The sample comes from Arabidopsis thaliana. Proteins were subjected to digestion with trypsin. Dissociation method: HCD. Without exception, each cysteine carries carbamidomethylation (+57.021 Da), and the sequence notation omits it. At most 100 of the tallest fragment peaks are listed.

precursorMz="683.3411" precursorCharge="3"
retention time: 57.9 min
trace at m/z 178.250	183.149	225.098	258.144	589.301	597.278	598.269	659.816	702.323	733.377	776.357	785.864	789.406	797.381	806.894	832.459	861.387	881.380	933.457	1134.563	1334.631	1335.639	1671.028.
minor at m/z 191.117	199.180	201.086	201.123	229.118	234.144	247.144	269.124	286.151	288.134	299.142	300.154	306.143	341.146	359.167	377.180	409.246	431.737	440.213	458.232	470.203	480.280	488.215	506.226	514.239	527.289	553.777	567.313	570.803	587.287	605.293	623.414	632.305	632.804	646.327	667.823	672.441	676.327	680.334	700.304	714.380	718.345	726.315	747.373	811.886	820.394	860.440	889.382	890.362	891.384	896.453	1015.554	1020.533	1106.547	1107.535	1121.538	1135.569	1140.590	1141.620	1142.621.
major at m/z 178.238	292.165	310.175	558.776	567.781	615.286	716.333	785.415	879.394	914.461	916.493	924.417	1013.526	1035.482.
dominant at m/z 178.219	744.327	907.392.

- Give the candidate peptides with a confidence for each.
  ERNNTEYKVEAFSAVYK (prob. 0.99)

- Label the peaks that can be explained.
  201.086 internal EA; 201.123 internal VE-CO; 229.118 internal VE; 258.144 internal SAV; 269.124 b2-NH3; 286.151 b2; 288.134 internal AFS-H2O; 292.165 y2-H2O; 299.142 b5-H2O^2+; 300.154 internal VEA; 306.143 internal AFS; 310.175 y2; 377.180 internal AFSA; 409.246 y3; 480.280 y4; 514.239 b4; 558.776 b9-H2O^2+; 567.313 y5; 567.781 b9^2+; 587.287 a5; 597.278 b5-H2O; 615.286 b5; 632.305 b10^2+; 667.823 b11^2+; 714.380 y6; 716.333 a6; 726.315 b6-H2O; 744.327 b6; 776.357 b13-NH3^2+; 785.415 y7; 811.886 b14-NH3^2+; 820.394 b14^2+; 879.394 a7; 889.382 b7-H2O; 890.362 b7-NH3; 896.453 y8-H2O; 907.392 b7; 914.461 y8; 1013.526 y9; 1035.482 b8; 1134.563 b9; 1141.620 y10; 1142.621 y10 M+1; 1334.631 b11; 1335.639 b11 M+1